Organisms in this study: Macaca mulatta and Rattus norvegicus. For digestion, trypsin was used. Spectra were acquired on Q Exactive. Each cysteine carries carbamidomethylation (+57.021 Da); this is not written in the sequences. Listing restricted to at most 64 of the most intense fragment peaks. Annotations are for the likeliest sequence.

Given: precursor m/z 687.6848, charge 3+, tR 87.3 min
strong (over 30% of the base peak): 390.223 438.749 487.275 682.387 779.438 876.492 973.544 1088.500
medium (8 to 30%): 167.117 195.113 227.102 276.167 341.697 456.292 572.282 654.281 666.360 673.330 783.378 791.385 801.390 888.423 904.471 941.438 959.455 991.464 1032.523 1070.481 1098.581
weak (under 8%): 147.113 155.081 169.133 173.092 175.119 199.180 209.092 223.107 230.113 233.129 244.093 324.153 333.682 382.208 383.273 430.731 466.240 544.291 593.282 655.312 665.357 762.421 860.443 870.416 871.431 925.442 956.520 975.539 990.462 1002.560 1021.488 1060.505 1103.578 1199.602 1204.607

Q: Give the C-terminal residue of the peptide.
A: L/I = leucine or isoleucine.

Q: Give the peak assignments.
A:
int PP-CO: 167.117
int PP: 195.113
int EP-H2O: 209.092
a2: 223.107
int EP: 227.102
int TQ: 230.113
int EPP: 324.153
y6++: 341.697
y7++: 390.223
y8++: 438.749
y4: 456.292
y9++: 487.275
a5: 544.291
b5: 572.282
b11++: 593.282
y6-NH3: 665.357
b6: 673.330
y6: 682.387
y7: 779.438
b7-H2O: 783.378
b7: 801.390
b8-H2O: 870.416
y8: 876.492
b8: 888.423
b9-H2O: 941.438
y9-NH3: 956.520
b9: 959.455
y9: 973.544
a10: 1060.505
b10-H2O: 1070.481
b10: 1088.500

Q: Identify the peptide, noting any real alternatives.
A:
1) YSALHTQSAEPPPPEPARI, near certain

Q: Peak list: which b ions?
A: b5, b6, b7, b8, b9, b10 and b11.